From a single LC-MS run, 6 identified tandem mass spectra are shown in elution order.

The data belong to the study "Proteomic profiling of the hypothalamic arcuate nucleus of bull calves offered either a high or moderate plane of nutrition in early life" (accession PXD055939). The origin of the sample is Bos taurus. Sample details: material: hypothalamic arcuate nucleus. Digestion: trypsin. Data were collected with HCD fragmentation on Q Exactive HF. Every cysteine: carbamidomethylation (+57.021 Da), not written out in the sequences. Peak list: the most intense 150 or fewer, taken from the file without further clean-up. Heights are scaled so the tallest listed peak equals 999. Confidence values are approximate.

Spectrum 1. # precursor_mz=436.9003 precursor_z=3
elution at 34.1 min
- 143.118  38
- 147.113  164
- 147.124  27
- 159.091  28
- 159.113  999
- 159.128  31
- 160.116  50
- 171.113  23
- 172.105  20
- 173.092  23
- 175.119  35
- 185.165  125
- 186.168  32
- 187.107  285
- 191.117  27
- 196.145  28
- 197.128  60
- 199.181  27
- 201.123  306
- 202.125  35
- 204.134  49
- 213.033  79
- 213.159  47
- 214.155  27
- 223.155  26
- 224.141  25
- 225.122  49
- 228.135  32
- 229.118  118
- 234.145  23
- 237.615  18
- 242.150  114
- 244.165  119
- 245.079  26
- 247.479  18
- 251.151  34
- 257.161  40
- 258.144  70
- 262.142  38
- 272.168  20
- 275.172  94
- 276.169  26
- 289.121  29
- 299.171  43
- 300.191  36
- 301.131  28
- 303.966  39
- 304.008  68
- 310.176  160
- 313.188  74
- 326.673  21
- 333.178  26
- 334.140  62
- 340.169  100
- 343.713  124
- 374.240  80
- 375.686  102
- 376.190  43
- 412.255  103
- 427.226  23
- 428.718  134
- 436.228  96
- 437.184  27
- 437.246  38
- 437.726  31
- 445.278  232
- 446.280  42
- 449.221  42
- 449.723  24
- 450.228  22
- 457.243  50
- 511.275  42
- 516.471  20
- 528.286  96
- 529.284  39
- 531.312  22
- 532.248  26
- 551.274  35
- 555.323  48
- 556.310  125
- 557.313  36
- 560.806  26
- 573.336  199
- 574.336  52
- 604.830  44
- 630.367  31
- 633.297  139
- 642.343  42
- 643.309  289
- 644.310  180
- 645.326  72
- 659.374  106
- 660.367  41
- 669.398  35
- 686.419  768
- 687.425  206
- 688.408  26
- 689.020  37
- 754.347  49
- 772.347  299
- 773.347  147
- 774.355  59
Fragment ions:
- 147.113: y1 +K
- 244.165: y2 +P
- 412.255: y4 +PA
- 630.367: y6 +AF
- 251.151: b2 +HL
- 551.274: b4 +YH
- 340.169: b5²⁺ +Q
- 375.686: b6²⁺ +A
- 449.221: b7²⁺ +F
- 223.155: a2
- 376.190: b6²⁺ isotope
- 449.723: b7²⁺ isotope
- 450.228: b7²⁺ 2nd isotope
Candidate: HLYHQAFPAPK, 90%
Theoretical neutral mass: 1307.6775 Da | Mass error: +1.2 ppm | Explained intensity: 10% | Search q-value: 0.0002
Apparently also in the isolation window: SVIQAVQK, 2+, precursor 436.76. Ions: b2 187.107, y2 275.172, b3 300.191, y3 374.240, y4 445.278, y5 573.336, y6 686.419

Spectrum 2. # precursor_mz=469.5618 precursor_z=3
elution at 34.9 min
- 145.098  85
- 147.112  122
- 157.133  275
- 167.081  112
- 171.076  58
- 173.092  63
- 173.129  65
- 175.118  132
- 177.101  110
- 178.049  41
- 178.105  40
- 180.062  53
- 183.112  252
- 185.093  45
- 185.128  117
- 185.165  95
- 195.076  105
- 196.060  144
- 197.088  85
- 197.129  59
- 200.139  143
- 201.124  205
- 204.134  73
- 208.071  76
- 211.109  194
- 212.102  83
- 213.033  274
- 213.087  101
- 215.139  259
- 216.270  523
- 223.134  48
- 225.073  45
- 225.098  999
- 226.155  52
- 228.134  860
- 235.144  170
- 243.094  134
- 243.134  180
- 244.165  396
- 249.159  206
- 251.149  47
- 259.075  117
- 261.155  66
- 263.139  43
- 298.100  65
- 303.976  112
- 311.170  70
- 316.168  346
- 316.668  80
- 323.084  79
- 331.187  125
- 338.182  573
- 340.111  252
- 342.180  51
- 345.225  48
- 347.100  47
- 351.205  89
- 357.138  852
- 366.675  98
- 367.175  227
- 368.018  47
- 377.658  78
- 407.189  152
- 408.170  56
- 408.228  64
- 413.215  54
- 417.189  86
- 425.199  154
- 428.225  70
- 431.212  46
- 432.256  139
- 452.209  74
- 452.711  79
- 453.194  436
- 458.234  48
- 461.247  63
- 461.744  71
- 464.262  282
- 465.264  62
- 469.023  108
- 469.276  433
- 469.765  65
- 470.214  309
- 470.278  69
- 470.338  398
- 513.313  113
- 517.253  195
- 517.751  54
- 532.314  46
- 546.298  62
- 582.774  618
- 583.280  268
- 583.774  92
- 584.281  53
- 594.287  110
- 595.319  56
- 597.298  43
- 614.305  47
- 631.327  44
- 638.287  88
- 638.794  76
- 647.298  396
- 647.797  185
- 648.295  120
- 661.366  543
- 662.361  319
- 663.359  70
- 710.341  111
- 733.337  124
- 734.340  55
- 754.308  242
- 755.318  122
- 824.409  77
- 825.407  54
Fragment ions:
- 175.118: y1 +R
- 223.134: y3²⁺ +NR
- 631.327: y5 +GE
- 316.168: y5²⁺
- 517.253: y9²⁺
- 582.774: y10²⁺ +M
- 647.298: y11²⁺ +E
- 243.134: b2 +IE
- 614.305: y5-NH3
- 638.287: y11-H2O²⁺
- 215.139: a2
- 316.668: y5²⁺ isotope
- 517.751: y9²⁺ isotope
- 583.280: y10²⁺ isotope
- 638.794: y11-H2O²⁺ isotope
- 647.797: y11²⁺ isotope
- 648.295: y11²⁺ 2nd isotope
Candidate: IEMSSLDGENRR, 99%
Theoretical neutral mass: 1405.6620 Da | Mass error: +1.1 ppm | Explained intensity: 17% | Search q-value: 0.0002

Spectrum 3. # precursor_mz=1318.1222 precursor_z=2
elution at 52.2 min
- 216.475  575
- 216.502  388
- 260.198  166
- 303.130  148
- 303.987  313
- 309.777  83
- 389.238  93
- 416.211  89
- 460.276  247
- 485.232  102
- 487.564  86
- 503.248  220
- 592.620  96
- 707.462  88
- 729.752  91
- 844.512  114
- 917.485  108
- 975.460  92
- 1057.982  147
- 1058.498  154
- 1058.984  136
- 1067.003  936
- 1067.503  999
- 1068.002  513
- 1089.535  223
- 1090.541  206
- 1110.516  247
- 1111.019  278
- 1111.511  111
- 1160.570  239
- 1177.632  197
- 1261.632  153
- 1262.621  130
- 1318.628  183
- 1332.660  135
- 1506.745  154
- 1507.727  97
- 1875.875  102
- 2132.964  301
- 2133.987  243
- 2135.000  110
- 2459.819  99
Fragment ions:
- 260.198: y2 +LK
- 389.238: y3 +E
- 460.276: y4 +A
- 917.485: y8
- 1089.535: y10 +GD
- 1160.570: y11 +A
- 1261.632: y12 +T
- 1332.660: y13 +A
- 1506.745: y15 +SS
- 2132.964: y21
- 1067.003: y21²⁺
- 1110.516: y22²⁺ +S
- 303.130: b3 +SSQ
- 416.211: b4 +L
- 503.248: b5 +S
- 1057.982: y21-H2O²⁺
- 1058.498: y21-NH3²⁺
- 485.232: b5-H2O
- 1067.503: y21²⁺ isotope
- 1068.002: y21²⁺ 2nd isotope
- 1090.541: y10 isotope
- 1111.019: y22²⁺ isotope
Candidate: SSQLSPGTNEQSSATAGDSEQIAELK, 90%
Theoretical neutral mass: 2634.2257 Da | Mass error: +1.6 ppm | Explained intensity: 64% | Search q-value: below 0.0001

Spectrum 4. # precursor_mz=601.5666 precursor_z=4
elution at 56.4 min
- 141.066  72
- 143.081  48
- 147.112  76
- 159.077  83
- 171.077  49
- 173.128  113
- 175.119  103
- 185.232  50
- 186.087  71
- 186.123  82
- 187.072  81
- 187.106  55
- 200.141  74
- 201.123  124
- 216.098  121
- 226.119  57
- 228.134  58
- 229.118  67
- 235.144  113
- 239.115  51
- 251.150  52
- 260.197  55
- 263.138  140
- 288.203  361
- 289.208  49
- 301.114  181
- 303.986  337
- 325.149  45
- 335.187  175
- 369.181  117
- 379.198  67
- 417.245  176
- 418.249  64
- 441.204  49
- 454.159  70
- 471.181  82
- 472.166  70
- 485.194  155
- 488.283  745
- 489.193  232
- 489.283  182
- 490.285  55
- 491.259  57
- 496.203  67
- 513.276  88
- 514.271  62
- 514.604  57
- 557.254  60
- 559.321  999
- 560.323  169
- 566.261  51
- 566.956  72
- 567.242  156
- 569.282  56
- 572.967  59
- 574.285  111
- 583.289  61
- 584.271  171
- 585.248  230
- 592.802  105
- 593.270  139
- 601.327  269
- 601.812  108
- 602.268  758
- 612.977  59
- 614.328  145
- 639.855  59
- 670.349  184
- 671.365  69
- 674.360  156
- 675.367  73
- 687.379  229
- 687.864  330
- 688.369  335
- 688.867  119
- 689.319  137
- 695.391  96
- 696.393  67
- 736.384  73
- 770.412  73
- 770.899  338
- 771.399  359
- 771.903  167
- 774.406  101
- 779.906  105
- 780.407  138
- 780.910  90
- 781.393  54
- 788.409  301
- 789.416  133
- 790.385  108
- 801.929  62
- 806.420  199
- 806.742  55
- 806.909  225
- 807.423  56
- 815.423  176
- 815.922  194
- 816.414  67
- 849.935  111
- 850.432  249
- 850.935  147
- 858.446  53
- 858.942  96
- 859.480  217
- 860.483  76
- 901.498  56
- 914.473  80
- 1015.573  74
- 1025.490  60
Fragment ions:
- 175.119: y1 +R
- 288.203: y2 +L
- 417.245: y3 +E
- 488.283: y4 +A
- 559.321: y5 +A
- 687.379: y6 +Q
- 774.406: y7 +S
- 263.138: b2 +YV
- 513.276: b4 +IH
- 614.328: b5 +T
- 770.412: b7 +VG
- 687.864: b13²⁺
- 736.384: b14²⁺ +P
- 491.259: b14³⁺
- 779.906: b15²⁺ +S
- 815.423: b16²⁺ +A
- 858.942: b17²⁺ +S
- 572.967: b17³⁺
- 670.349: y6-NH3
- 335.187: y6-H2O²⁺
- 379.198: y7-NH3²⁺
- 914.473: y9-H2O
- 695.391: b6-H2O
- 770.899: b15-H2O²⁺
- 806.420: b16-H2O²⁺
- 849.935: b17-H2O²⁺
- 235.144: a2
- 141.066: int. SA-H2O
- 143.081: int. AA
- 159.077: int. SA
- 173.128: int. TV-CO
- 187.072: int. GE
- 201.123: int. TV
- 216.098: int. SQ
- 239.115: int. HT
- 251.150: int. IH
- 289.208: y2 isotope
- 418.249: y3 isotope
- 489.283: y4 isotope
- 490.285: y4 2nd isotope
- 560.323: y5 isotope
- 688.369: b13²⁺ isotope
- 688.867: b13²⁺ 2nd isotope
- 696.393: b6-H2O isotope
- 771.399: b15-H2O²⁺ isotope
- 771.903: b15-H2O²⁺ 2nd isotope
- 780.407: b15²⁺ isotope
- 780.910: b15²⁺ 2nd isotope
- 815.922: b16²⁺ isotope
Candidate: YVIHTVGPIAHGEPSASQAAELR, 99%
Theoretical neutral mass: 2402.2343 Da | Mass error: +1.3 ppm | Explained intensity: 53% | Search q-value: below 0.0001

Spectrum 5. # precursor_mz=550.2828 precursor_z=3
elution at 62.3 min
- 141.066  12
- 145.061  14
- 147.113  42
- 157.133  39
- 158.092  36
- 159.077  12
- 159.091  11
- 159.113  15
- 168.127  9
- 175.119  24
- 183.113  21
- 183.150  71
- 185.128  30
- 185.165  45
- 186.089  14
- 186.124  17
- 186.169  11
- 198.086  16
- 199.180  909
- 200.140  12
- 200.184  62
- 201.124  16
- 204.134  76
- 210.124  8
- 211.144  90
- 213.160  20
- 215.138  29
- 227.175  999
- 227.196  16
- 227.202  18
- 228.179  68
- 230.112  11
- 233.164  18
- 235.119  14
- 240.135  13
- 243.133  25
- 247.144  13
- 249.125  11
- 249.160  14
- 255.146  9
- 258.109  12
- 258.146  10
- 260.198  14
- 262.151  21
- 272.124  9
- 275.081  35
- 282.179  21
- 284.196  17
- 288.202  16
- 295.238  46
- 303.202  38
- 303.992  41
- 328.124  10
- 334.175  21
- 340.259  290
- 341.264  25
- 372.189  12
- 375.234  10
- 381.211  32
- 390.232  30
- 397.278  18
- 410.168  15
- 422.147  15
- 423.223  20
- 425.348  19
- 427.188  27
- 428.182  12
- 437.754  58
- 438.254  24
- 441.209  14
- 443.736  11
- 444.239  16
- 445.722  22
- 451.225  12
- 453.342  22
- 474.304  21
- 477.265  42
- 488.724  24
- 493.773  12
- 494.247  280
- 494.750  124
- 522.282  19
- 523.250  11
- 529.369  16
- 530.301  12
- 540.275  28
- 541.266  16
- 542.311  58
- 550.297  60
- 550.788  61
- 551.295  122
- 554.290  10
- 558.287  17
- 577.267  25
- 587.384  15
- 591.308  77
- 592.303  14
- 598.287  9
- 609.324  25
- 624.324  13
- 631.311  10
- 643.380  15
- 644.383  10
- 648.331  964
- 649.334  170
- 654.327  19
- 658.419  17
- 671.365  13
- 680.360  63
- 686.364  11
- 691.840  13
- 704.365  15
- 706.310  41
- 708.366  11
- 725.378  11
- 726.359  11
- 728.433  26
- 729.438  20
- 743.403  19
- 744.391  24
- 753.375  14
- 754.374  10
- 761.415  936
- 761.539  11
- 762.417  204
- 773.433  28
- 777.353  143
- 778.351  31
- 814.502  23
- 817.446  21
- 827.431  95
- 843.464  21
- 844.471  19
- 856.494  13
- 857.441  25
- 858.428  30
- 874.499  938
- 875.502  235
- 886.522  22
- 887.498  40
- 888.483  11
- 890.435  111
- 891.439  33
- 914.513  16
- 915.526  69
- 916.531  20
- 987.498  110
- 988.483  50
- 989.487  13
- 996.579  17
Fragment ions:
- 147.113: y1 +K
- 753.375: y6
- 890.435: y7 +H
- 445.722: y7²⁺
- 987.498: y8 +P
- 494.247: y8²⁺
- 624.324: y10²⁺ +FI
- 145.061: b2 +GS
- 708.366: y12-H2O²⁺
- 198.086: b3-H2O
- 494.750: y8²⁺ isotope
- 754.374: y6 isotope
- 891.439: y7 isotope
Candidate: GSASVFIPHVTENYK, 90%
Theoretical neutral mass: 1647.8257 Da | Mass error: +0.5 ppm | Explained intensity: 8% | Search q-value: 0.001
Apparently also in the isolation window: LLIIGNSSVGK, 2+, precursor 550.84. Ions: y2 204.134, b2 227.175, y3 303.202, b3 340.259, y4 390.232, b4 453.342, y5 477.265, y6 591.308, y7 648.331, y8 761.415, y9 874.499

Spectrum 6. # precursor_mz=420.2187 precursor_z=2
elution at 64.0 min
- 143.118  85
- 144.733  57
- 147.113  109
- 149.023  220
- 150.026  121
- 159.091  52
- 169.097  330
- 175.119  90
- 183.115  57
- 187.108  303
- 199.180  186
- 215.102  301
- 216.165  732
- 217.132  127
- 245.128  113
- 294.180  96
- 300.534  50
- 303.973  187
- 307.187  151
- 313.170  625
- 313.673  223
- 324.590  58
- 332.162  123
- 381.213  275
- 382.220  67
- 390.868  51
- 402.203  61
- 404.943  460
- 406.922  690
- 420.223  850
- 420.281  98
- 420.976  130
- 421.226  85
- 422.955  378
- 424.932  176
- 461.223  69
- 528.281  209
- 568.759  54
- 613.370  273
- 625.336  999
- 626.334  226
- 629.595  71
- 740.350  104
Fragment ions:
- 147.113: y1 +K
- 294.180: y2 +F
- 381.213: y3 +S
- 528.281: y4 +F
- 625.336: y5 +P
- 313.170: y5²⁺
- 215.102: b2 +VD
- 187.108: a2
- 332.162: int. PFS
- 313.673: y5²⁺ isotope
- 382.220: y3 isotope
- 626.334: y5 isotope
Candidate: VDPFSFK, 99%
Theoretical neutral mass: 838.4225 Da | Mass error: +0.4 ppm | Explained intensity: 37% | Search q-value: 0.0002